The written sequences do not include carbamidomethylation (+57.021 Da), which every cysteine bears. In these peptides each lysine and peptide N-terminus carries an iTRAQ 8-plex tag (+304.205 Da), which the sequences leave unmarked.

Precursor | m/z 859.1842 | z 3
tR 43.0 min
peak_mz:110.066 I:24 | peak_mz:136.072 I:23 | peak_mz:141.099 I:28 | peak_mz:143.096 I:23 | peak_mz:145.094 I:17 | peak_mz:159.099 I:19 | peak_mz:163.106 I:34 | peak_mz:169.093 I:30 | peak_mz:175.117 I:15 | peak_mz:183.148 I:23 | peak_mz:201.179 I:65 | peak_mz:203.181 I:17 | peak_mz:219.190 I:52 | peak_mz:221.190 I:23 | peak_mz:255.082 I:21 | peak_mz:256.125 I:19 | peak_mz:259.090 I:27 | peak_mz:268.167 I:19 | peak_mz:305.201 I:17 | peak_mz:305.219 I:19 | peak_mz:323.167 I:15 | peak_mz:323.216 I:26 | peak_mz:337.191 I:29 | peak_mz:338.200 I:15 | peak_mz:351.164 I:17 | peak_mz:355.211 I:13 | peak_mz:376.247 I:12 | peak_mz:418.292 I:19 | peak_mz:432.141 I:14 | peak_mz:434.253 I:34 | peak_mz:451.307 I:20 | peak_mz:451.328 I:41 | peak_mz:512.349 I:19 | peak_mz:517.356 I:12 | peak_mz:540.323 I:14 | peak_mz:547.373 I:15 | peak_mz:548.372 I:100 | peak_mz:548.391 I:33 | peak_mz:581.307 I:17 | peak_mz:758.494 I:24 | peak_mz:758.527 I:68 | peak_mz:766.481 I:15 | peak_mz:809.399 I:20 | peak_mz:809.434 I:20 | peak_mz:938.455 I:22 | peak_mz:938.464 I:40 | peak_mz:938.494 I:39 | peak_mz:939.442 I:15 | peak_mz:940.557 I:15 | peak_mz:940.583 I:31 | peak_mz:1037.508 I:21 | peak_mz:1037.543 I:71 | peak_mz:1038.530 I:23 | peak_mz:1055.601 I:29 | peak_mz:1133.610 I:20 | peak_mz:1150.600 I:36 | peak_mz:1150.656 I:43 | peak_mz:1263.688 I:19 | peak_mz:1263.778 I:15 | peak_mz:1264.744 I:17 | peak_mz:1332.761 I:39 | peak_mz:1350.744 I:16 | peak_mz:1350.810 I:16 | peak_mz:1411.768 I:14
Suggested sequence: EFNNEVLLSPAVSIPLPK (secure, 99%)
Modifications: only the fixed ones
Theoretical neutral mass: 2574.4882 Da
Error: +16.5 ppm
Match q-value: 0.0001
Taxon: Arachis hypogaea
Labelled peaks: {"434.253": "b1", "548.372": "y2", "758.494": "y4", "809.399": "b4", "938.455": "b5", "1037.508": "b6", "1150.600": "b7", "1263.688": "b8", "1350.744": "b9"}

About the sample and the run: Sample species: Arachis hypogaea. The sample: run type: fraction series; material: shell; extract: high-pH reversed-phase peptide fraction; itraq channels: mixed treatment conditions. Enzymatic digestion was performed using trypsin. Data acquired on TripleTOF 5600.